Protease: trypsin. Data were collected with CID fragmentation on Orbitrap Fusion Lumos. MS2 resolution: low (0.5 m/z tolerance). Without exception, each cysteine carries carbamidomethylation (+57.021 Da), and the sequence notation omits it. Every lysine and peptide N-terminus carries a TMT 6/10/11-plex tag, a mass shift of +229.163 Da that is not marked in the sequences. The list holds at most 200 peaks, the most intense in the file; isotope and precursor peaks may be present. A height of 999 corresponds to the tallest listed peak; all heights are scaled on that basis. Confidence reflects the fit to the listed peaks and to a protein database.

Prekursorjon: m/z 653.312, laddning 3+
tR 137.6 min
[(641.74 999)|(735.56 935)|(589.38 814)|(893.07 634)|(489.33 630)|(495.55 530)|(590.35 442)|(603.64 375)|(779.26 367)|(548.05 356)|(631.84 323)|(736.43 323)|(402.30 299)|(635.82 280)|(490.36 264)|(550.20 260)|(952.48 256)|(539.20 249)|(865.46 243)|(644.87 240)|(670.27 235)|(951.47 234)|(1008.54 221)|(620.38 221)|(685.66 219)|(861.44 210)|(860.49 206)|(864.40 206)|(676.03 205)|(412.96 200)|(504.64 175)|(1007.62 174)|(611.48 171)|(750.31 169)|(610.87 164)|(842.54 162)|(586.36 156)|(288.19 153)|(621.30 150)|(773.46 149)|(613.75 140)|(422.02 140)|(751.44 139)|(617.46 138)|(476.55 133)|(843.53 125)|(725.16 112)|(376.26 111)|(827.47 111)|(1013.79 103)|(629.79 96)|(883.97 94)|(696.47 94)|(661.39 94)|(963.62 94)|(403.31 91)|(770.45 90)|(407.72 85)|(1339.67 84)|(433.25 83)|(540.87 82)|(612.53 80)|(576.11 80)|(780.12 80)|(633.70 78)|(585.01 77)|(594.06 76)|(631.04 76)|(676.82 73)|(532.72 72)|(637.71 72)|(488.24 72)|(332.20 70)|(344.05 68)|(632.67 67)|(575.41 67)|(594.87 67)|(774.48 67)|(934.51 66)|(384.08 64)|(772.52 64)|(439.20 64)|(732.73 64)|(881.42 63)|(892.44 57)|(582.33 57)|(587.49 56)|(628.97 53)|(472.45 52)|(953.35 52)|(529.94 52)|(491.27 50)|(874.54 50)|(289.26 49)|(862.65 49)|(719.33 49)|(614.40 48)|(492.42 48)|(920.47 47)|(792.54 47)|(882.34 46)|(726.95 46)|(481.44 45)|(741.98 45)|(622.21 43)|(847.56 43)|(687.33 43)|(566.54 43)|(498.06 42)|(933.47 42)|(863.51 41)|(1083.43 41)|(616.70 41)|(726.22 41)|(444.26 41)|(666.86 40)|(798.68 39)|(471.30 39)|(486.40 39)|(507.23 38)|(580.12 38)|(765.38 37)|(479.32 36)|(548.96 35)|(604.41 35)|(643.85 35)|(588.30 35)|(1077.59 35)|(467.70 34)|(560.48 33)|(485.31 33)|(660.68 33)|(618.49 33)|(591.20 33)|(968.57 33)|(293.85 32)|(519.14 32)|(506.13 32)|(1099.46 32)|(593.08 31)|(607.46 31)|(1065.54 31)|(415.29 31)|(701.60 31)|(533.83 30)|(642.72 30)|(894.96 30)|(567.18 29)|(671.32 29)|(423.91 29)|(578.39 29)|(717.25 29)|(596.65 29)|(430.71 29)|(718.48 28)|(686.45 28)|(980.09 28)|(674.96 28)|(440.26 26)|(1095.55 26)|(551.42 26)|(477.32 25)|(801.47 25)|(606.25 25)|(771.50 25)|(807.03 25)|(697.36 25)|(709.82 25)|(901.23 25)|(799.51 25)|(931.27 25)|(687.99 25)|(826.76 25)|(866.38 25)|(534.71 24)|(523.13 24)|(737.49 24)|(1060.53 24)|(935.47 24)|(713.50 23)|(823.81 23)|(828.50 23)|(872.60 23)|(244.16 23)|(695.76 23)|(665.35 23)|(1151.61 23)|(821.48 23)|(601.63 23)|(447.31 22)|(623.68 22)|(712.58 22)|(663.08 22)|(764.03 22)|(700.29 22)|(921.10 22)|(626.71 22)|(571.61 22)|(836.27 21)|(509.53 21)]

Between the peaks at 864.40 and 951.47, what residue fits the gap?
Here the gap is 87.07, a match for serine (S) with its residue mass of 87.03.

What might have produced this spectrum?
#1 MEVPSSFSEDMSNIR [0.99]

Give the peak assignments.
288.19 → y2
402.30 → y3
403.31 → y3 isotope
476.55 → y8²⁺
489.33 → y4
495.55 → b7-H2O²⁺
504.64 → b7²⁺
548.05 → b8²⁺
589.38 → b3
603.64 → b9-H2O²⁺
620.38 → y5
685.66 → y12²⁺
773.46 → b5
774.48 → b5 isotope
779.26 → b12²⁺
842.54 → b6-H2O
860.49 → b6
864.40 → y7
951.47 → y8
1007.62 → b7

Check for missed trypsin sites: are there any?
It has none.

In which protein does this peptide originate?
Ubiquitin carboxyl-terminal hydrolase 34 (USP34, Q70CQ2), residues 3417 to 3431.

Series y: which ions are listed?
y2, y3, y4, y5, y7, y8 and y12.

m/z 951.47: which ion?
m/z 951.47, ion y8, the last 8 residues (SEDMSNIR), charge 1+.